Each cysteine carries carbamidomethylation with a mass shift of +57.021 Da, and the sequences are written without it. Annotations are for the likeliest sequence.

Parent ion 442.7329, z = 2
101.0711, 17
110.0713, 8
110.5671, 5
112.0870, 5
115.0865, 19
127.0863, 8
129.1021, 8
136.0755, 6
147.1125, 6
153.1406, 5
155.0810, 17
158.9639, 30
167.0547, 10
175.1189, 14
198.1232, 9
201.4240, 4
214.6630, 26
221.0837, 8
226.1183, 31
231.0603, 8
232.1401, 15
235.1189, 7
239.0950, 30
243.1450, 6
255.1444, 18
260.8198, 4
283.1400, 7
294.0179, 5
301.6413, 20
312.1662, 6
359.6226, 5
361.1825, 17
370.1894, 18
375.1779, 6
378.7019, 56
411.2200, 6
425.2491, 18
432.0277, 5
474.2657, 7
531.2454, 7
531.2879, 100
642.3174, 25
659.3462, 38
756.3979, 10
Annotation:
101.0711	a2
112.0870	imm R-NH3
127.0863	int GP-CO
155.0810	int GP
175.1189	y1
198.1232	a3
226.1183	b3
232.1401	y2
283.1400	int GPQ
361.1825	y3
370.1894	y7-NH3++
378.7019	y7++
474.2657	y4
531.2879	y5
642.3174	y6-NH3
659.3462	y6
756.3979	y7
Best match: AGPQGLEGR
Probability correct: 50%
Other candidates: AGPQGIEGR [50%]

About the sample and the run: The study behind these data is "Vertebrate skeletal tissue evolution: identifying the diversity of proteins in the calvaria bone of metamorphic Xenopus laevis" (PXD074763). Sample source (organism): Xenopus laevis. The sample: material: calvaria bone (frontoparietal); time: stage NF60 (metamorphic tadpole). The proteins were cleaved with trypsin. Mass spectrometer: Q Exactive HF-X. Fragmentation method: HCD.